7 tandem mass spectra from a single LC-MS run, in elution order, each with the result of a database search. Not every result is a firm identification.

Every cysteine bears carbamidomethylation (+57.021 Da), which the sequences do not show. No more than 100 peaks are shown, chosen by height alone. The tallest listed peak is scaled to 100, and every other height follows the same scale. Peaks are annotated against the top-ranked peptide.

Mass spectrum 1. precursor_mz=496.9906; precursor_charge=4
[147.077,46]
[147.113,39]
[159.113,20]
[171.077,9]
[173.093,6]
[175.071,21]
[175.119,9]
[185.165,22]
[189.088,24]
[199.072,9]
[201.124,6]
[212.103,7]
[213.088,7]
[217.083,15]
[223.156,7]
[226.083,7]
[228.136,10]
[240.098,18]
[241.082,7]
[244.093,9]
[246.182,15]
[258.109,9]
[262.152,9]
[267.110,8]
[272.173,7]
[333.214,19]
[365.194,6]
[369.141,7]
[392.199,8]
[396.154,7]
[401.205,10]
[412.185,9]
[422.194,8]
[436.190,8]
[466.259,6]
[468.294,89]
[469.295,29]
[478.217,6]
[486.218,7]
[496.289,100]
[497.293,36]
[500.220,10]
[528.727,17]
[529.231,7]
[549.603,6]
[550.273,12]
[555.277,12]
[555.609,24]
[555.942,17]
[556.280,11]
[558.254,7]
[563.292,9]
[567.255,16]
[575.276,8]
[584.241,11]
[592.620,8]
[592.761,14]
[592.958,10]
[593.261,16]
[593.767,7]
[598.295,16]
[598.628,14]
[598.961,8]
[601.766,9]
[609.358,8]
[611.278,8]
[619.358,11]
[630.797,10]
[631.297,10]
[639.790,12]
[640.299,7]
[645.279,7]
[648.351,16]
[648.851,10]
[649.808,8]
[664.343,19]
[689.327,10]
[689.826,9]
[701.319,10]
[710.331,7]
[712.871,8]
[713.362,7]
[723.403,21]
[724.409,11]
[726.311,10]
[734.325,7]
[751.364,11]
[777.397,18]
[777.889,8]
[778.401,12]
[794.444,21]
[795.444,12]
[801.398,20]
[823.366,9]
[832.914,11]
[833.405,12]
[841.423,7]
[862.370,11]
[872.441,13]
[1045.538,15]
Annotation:
147.08: a2
147.11: y1
175.07: b2
723.40: y6
794.44: y7
333.21: y3
777.40: y13++
648.35: y11++
246.18: y2
1045.54: y9
795.44: y7 iso1
724.41: y6 iso1
832.91: y14-NH3++
648.85: y11++ iso1
712.87: y12++
609.36: y5
396.15: int(EEH)
841.42: y14++
466.26: y8++
365.19: int(HIN)
Putative IDs:
  SSEQEEHINHANLYSVK - 99%
PTMs: none; Chemical formula: C84H129N25O31; Theoretical neutral mass: 1983.9286 Da; Precursor error: +2.3 ppm; Bond coverage: 13 of 16; Residues whose order the peaks leave open: H7-I8, L13-Y14

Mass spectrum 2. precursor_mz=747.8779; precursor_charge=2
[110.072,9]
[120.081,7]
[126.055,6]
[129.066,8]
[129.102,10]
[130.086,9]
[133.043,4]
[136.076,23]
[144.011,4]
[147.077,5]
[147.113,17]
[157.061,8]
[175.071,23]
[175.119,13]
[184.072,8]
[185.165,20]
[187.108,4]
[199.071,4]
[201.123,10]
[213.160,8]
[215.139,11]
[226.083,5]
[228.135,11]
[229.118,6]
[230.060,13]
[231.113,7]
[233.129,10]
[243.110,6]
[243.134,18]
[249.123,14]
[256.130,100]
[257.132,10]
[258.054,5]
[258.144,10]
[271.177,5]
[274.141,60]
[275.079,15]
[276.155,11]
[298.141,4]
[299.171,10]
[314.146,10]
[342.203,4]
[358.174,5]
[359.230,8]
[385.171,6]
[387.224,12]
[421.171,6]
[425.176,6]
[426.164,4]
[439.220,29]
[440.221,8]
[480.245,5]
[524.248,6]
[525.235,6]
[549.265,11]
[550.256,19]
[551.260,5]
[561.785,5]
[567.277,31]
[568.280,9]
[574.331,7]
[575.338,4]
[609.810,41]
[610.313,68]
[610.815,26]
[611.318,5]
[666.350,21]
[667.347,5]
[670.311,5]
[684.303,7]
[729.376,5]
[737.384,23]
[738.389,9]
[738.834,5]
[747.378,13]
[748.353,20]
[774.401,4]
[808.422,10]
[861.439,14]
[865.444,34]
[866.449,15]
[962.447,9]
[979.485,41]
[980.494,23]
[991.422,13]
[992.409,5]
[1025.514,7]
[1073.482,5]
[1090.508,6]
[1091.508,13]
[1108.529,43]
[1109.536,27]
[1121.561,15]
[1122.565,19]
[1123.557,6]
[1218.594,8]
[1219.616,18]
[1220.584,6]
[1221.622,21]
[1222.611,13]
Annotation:
256.13: b3-H2O
274.14: b3
1108.53: y10
979.49: y9
865.44: y8
567.28: y4
439.22: y3
1109.54: y10 iso1
175.07: b2
737.38: y6
136.08: imm Y
980.49: y9 iso1
666.35: y5
1221.62: y11
185.17: int(VI-CO)
550.26: y4-NH3
243.13: int(IE)
147.11: y1
866.45: y8 iso1
1091.51: y10-NH3
387.22: b4
549.27: y4-H2O
276.16: y2
228.14: int(VQ)
215.14: int(IE-CO)
299.17: int(AVQ)
129.10: y1-H2O
258.14: y2-H2O
808.42: y7
314.15: int(NGAA)
257.13: b3-H2O iso1
568.28: y4 iso1
130.09: y1-NH3
738.39: y6 iso1
440.22: y3 iso1
359.23: a4
157.06: b2-H2O
129.07: int(GA)
213.16: int(VI)
421.17: int(QYE)
1090.51: y10-H2O
243.11: int(NGA)
667.35: y5 iso1
147.08: a2
670.31: b7-NH3
551.26: y4-NH3 iso1
187.11: int(SV)
342.20: int(VIE)
Putative IDs:
  SSVIENGAAVQYEK - 99%
PTMs: none; Chemical formula: C64H103N17O24; Theoretical neutral mass: 1493.7362 Da; Precursor error: +3.4 ppm; Bond coverage: 12 of 13; Residues whose order the peaks leave open: none

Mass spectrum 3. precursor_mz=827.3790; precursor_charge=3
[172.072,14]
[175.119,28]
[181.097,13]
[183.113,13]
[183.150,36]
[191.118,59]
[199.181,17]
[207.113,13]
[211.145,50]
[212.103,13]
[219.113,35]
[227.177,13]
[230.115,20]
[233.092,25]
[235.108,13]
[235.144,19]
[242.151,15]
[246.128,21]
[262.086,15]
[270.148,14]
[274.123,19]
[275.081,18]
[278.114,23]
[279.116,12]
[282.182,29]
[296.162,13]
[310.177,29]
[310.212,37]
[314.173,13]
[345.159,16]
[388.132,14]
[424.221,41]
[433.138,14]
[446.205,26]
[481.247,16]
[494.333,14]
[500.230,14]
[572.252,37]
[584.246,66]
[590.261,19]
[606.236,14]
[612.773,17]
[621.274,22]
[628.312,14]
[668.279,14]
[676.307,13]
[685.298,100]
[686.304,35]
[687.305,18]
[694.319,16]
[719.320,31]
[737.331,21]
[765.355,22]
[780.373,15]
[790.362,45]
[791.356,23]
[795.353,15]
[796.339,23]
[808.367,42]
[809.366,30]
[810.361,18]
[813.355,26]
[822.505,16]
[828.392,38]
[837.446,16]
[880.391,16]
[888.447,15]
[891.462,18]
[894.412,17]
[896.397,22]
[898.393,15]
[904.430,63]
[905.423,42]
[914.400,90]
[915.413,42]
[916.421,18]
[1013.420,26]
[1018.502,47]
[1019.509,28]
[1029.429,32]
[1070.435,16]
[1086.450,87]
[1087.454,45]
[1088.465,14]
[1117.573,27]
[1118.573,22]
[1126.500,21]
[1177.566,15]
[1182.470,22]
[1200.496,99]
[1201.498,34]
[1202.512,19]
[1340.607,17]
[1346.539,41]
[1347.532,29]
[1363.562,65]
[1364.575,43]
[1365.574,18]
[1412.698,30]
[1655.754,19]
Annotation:
685.30: y5
1200.50: y10
914.40: y7
1086.45: y9
584.25: y4
1363.56: y11
191.12: a2
211.15: int(PL)
1018.50: b10
790.36: b8-H2O
1087.45: y9 iso1
1364.58: y11 iso1
808.37: b8
424.22: y3
1346.54: y11-NH3
310.21: int(PLV)
183.15: int(PL-CO)
686.30: y5 iso1
219.11: b2
1201.50: y10 iso1
1029.43: y8
719.32: b7-H2O
809.37: b8 iso1
282.18: int(IAP)
310.18: y2
1347.53: y11-NH3 iso1
1019.51: b10 iso1
1117.57: b11
446.21: b5-H2O
813.36: y6
278.11: int(YN)
796.34: y6-NH3
1118.57: b11 iso1
896.40: y7-H2O
737.33: b7
246.13: int(CI-CO)
230.12: int(TQ)
1655.75: y14-NH3
274.12: int(CI)
1365.57: y11 iso2
687.31: y5 iso2
275.08: int(CN)
345.16: b4-H2O
780.37: a8
795.35: y6-H2O
262.09: int(TC)
1088.47: y9 iso2
668.28: y5-NH3
606.24: b6-H2O
172.07: int(NG)
212.10: int(TQ-H2O)
235.11: int(FS)
207.11: int(FS-CO)
Putative IDs:
  AFSGTCIAPLVYNGDTQTCNYK - 99%
PTMs: only the fixed ones; Chemical formula: C107H162N28O36S2; Theoretical neutral mass: 2479.1148 Da; Precursor error: +0.2 ppm; Bond coverage: 14 of 21; Residues whose order the peaks leave open: A1-F2, S3-I7, P9-L10, Y21-K22

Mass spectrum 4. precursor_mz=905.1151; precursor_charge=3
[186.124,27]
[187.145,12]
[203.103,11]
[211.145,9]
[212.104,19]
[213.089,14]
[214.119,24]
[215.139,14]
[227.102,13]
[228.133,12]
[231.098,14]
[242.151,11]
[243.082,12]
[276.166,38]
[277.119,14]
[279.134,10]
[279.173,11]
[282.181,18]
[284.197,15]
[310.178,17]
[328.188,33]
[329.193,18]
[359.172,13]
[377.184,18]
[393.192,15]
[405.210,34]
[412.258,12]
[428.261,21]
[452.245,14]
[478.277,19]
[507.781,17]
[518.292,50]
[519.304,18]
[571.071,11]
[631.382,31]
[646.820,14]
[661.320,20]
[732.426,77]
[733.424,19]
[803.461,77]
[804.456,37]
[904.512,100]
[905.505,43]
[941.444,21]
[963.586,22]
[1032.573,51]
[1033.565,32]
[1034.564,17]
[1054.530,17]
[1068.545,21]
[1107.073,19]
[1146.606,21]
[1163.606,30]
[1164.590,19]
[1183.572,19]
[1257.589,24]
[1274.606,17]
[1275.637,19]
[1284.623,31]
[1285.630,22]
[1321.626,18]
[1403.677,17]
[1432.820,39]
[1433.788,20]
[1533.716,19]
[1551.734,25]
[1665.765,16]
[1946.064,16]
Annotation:
803.46: y7
732.43: y6
1032.57: y9
518.29: y4
276.17: y2
405.21: y3
631.38: y5
1163.61: y10
941.44: b8-H2O
1275.64: y11-NH3
733.42: y6 iso1
282.18: int(PLA)
1054.53: b9-H2O
1274.61: b11
1403.68: b12-H2O
507.78: y9-H2O++
215.14: int(TL)
231.10: b2
213.09: b2-H2O
646.82: y11++
277.12: int(FE)
187.15: int(TL-CO)
203.10: a2
211.15: int(PL)
Putative IDs:
  ETPLAFHYLDSFEMQTATLLETR - 99%
PTMs: none; Chemical formula: C122H185N29O39S; Theoretical neutral mass: 2712.3105 Da; Precursor error: +4.8 ppm; Bond coverage: 11 of 22; Residues whose order the peaks leave open: E1-T2, P3-S11, Q15-T16, T22-R23

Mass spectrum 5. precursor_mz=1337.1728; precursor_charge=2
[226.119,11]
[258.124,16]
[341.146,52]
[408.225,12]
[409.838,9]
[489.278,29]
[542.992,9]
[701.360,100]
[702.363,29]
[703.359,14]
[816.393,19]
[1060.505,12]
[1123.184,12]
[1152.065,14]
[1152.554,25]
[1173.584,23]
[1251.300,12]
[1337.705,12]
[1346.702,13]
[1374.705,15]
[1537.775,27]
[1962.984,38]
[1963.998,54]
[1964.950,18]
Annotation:
701.36: y6
1964.00: y17 iso1
341.15: int(PGAD)
1962.98: y17
489.28: y4
702.36: y6 iso1
1173.58: y10
816.39: y7
258.12: b2
1152.07: y21++
1060.51: y9
226.12: int(PGA)
Putative IDs:
  WALPGADPESIYTVLMIDPDNLSR - 90%
PTMs: none; Chemical formula: C120H185N29O38S; Theoretical neutral mass: 2672.3156 Da; Precursor error: +5.8 ppm; Bond coverage: 8 of 23; Residues whose order the peaks leave open: W1-A2, P4-D7, P8-V14, M16-I17, P19-D20, N21-R24

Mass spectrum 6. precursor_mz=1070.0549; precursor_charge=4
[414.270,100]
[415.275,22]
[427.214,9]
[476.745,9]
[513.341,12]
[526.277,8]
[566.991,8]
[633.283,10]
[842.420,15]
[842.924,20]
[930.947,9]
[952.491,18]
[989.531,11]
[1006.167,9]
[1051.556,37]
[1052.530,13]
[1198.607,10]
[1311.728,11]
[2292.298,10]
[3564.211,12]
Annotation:
414.27: y4
1051.56: b10
415.28: y4 iso1
842.92: b15++ iso1
952.49: b9
842.42: b15++
513.34: y5
989.53: y9
1311.73: b12
1198.61: b11
427.21: b8++
476.75: b9++
526.28: b10++
Putative IDs:
  AAIRDDNPVVFLENEILYGQSFPVGDEVLSDDFVVPIGK - 60%

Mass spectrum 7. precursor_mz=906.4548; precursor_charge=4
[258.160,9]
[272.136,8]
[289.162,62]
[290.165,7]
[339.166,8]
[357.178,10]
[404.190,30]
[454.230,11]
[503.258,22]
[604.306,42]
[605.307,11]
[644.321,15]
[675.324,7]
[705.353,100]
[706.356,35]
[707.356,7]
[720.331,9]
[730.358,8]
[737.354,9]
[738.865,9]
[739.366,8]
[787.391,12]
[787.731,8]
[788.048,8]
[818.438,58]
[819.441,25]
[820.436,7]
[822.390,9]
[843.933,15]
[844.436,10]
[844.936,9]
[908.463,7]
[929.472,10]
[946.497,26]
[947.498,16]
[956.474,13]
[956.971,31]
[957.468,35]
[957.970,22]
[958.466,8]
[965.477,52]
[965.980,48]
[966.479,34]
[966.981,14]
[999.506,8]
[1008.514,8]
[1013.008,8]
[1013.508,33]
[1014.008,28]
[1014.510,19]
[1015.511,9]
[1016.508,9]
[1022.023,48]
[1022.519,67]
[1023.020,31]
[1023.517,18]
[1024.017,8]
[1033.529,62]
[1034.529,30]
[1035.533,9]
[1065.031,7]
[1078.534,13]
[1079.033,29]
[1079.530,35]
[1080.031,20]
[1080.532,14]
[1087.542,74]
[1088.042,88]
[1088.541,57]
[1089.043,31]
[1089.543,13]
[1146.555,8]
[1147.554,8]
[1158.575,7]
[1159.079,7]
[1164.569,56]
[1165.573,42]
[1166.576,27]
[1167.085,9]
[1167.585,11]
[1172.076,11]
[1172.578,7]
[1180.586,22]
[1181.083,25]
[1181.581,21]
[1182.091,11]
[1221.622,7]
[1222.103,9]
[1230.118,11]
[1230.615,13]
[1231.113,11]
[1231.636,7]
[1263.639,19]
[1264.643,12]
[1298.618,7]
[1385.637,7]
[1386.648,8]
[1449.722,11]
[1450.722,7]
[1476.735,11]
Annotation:
705.35: y6
1088.04: b20++ iso1
1087.54: b20++
1022.52: b19++ iso1
289.16: y2
1033.53: y9
818.44: y7
1088.54: b20++ iso2
1164.57: y10
965.48: b18++
1022.02: b19++
965.98: b18++ iso1
1165.57: y10 iso1
604.31: y5
957.47: b18-NH3++ iso1
706.36: y6 iso1
1079.53: b20-NH3++ iso1
966.48: b18++ iso2
1013.51: b19-NH3++
1023.02: b19++ iso2
956.97: b18-NH3++
1089.04: b20++ iso3
404.19: y3
1034.53: y9 iso1
1079.03: b20-NH3++
1014.01: b19-NH3++ iso1
1166.58: y10 iso2
946.50: y8
819.44: y7 iso1
1181.08: b21++ iso1
503.26: y4
1180.59: b21++
957.97: b18-NH3++ iso2
1181.58: b21++ iso2
1080.03: b20-NH3++ iso2
1263.64: y11
1014.51: b19-NH3++ iso2
1023.52: b19++ iso3
947.50: y8 iso1
843.93: b16++
966.98: b18++ iso3
1080.53: b20-NH3++ iso3
1078.53: b20-H2O++
1230.62: b22++ iso1
956.47: b18-H2O++
787.39: b15++
1264.64: y11 iso1
1230.12: b22++
1167.59: y10 iso3
1449.72: y12
605.31: y5 iso1
1231.11: b22++ iso2
1182.09: b21++ iso3
1476.74: b14
1172.08: b21-NH3++
454.23: int(PLQD)
929.47: y8-NH3
357.18: b3
844.44: b16++ iso1
1035.53: y9 iso2
738.87: b14++
844.94: b16++ iso2
1016.51: y9-NH3
720.33: b7-NH3
737.35: b7
1147.55: y10-NH3
739.37: b14++ iso1
272.14: y2-NH3
958.47: b18-NH3++ iso3
1146.56: y10-H2O
730.36: b14-NH3++
1013.01: b19-H2O++
339.17: b3-H2O
1450.72: y12 iso1
1065.03: y18-H2O++
1172.58: b21-NH3++ iso1
290.17: y2 iso1
707.36: y6 iso2
Putative IDs:
  QDLHSGVFGGVIHEPLQDLMWVMSQLTTVDNR - 99%
PTMs: none; Chemical formula: C159H248N44O49S2; Theoretical neutral mass: 3621.7708 Da; Precursor error: +5.3 ppm; Bond coverage: 18 of 31; Residues whose order the peaks leave open: Q1-L3, H4-V7, F8-E14, Q17-D18, N31-R32

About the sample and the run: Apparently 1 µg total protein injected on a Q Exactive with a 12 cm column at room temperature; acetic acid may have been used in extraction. Proteins were digested with trypsin. The spectra were recorded with HCD fragmentation.